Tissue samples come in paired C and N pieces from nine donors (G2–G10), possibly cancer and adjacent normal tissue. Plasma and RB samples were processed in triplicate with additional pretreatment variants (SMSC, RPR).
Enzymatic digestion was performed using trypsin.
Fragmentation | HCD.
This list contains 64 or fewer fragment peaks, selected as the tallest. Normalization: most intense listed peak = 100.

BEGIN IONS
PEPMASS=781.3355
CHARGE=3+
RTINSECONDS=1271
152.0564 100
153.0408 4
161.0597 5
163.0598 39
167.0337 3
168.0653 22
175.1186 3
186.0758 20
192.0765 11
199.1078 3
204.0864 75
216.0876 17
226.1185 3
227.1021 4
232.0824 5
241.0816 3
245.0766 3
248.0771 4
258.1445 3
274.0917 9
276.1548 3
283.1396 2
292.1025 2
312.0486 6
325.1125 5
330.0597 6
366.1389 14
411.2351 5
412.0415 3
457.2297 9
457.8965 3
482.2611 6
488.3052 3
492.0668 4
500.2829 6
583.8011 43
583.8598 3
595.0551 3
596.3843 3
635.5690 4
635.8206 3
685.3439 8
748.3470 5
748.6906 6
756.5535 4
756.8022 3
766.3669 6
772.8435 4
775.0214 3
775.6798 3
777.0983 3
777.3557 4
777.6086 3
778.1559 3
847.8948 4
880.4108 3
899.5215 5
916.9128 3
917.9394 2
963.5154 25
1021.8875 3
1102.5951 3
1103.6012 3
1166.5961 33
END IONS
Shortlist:
  NM(ox)TLLVEK carrying about 1378 Da of N-glycan of unsettled composition, good, 90%
Measured neutral mass: 2340.985 Da
Identified fragments:
mz,ion
168.0653,oxonium HexNAc-2H2O
186.0758,oxonium HexNAc-H2O
204.0864,oxonium HexNAc
258.1445,y2-H2O
276.1548,y2
366.1389,oxonium HexHexNAc
457.2297,Y2+++
482.2611,Y0++
488.3052,y4
583.8011,Y1++
685.3439,Y2++
766.3669,Y3++
963.5154,Y0
1166.5961,Y1